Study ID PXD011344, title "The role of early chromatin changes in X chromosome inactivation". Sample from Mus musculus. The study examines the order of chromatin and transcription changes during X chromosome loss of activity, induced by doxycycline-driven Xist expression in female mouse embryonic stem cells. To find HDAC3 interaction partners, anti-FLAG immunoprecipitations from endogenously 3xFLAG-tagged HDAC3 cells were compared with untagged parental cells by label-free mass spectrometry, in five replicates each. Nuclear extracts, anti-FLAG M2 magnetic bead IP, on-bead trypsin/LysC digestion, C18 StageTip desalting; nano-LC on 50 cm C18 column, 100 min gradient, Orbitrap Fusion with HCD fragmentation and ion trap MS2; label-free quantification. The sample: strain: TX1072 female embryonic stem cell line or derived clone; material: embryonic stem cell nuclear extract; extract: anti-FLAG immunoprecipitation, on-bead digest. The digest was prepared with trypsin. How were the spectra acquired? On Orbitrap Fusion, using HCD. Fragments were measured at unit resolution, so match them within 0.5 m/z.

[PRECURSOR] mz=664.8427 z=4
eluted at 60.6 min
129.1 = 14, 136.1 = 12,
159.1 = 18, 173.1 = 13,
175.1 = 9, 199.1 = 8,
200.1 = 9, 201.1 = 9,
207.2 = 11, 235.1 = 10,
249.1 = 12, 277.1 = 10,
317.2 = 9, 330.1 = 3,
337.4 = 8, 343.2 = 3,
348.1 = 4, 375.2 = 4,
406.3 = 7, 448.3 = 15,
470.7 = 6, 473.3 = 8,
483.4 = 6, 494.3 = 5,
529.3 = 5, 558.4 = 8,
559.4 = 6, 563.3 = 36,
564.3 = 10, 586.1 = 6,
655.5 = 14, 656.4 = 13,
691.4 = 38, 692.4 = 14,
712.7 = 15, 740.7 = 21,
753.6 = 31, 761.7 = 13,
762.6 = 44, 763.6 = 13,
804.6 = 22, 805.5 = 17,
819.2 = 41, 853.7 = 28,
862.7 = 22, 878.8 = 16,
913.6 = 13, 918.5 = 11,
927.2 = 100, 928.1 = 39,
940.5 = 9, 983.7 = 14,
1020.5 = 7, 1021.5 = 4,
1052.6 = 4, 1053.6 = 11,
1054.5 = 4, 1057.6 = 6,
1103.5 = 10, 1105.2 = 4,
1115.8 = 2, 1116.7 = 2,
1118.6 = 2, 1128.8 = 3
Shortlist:
1. RTENGVGNPRVELTLSELQDMAAR [0.99]
Chemical formula: C109H186N36O39S
Calculated mass: 2655.3399 Da
Backbone bonds with an ion: 11 of 23
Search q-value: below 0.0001
From protein: Apoptosis-stimulating of p53 protein 1 (Ppp1r13b, Q62415)
Order taken from the database: R1-G5, V6-E12, L13-T14
Assigned peaks:
- 927.2: b17 2+
- 762.6: b14 2+
- 819.2: b15 2+
- 691.4: y6
- 563.3: y5
- 753.6: b14-H2O 2+
- 853.7: b16-H2O 2+
- 804.6: y7
- 862.7: b16 2+
- 159.1: y3 2+
- 448.3: y4
- 655.5: b12 2+
- 692.4: y6 13C
- 129.1: a1
- 983.7: b18 2+
- 1053.6: a10
- 564.3: y5 13C
- 317.2: y3
- 175.1: y1
- 558.4: b5
- 473.3: a4
- 1020.5: y9
- 483.4: b4-H2O
- 1105.2: b20 2+
- 1021.5: y9 13C